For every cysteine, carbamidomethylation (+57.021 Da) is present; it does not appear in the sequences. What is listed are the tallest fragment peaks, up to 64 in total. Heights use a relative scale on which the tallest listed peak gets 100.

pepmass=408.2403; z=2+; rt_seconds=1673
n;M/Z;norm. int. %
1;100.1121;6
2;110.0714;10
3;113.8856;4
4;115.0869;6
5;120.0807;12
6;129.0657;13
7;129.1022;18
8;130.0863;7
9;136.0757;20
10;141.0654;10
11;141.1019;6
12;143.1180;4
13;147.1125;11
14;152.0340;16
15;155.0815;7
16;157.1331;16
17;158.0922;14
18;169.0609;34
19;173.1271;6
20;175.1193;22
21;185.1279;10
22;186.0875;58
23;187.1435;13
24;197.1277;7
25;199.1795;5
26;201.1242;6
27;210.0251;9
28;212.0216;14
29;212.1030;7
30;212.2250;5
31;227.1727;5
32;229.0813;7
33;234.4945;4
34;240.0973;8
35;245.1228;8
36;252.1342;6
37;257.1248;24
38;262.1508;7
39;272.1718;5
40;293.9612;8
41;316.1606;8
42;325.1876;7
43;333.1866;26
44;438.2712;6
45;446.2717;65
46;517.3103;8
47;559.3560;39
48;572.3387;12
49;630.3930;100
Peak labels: internal AL-CO 157.13; a2 158.09; b2-NH3 169.06; y1 175.12; internal AL 185.13; b2 186.09; b3-NH3 240.10; y2-NH3 245.12; b3 257.12; y2 262.15; y3-NH3 316.16; y3 333.19; y4 446.27; y5 559.36; y6 630.39
Rank 1: GQALIASR
Probability correct: 99%
Calculated mass: 814.4661 Da; Precursor error: -0.1 ppm; Backbone bonds with an ion: 6 of 7; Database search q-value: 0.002; Neutral mass: 814.466 Da

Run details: For digestion, trypsin was used.